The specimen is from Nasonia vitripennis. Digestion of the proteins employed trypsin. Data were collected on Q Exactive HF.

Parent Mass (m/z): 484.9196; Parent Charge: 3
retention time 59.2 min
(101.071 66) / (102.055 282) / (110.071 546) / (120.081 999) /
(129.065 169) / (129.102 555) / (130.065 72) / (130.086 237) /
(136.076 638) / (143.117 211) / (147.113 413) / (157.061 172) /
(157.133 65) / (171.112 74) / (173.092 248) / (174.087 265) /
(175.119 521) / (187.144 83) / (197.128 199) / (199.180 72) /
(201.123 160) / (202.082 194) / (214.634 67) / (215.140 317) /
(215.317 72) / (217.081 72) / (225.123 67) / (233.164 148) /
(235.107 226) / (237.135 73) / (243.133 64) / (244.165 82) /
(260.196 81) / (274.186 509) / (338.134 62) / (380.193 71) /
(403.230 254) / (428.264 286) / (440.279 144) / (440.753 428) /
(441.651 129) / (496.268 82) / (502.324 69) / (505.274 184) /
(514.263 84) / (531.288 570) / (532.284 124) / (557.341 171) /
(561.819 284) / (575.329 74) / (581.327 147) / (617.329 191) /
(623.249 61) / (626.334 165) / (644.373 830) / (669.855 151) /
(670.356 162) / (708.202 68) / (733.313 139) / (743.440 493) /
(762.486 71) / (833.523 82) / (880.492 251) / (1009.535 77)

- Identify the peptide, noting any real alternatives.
  1. NSELEHVLQEVR: 99%

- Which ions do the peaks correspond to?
  175.119 = y1, 274.186 = y2, 403.230 = y3, 531.288 = y4, 644.373 = y5, 743.440 = y6, 880.492 = y7, 440.753 = y7++, 1009.535 = y8, 505.274 = y8++, 561.819 = y9++, 626.334 = y10++, 669.855 = y11++, 202.082 = b2, 514.263 = y4-NH3, 496.268 = y8-H2O++, 617.329 = y10-H2O++, 174.087 = a2, 215.140 = int EL-CO, 217.081 = int SE, 225.123 = int EL-H2O, 237.135 = int HV, 243.133 = int EL, 380.193 = int LEH, 101.071 = immonium Q, 102.055 = immonium E, 110.071 = immonium H, 670.356 = y11++ 13C

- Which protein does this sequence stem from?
  Ubiquitin carboxyl-terminal hydrolase 7 (A0A7M7R2D1), residues 522 to 533 (other genes whose proteins hold it: 3).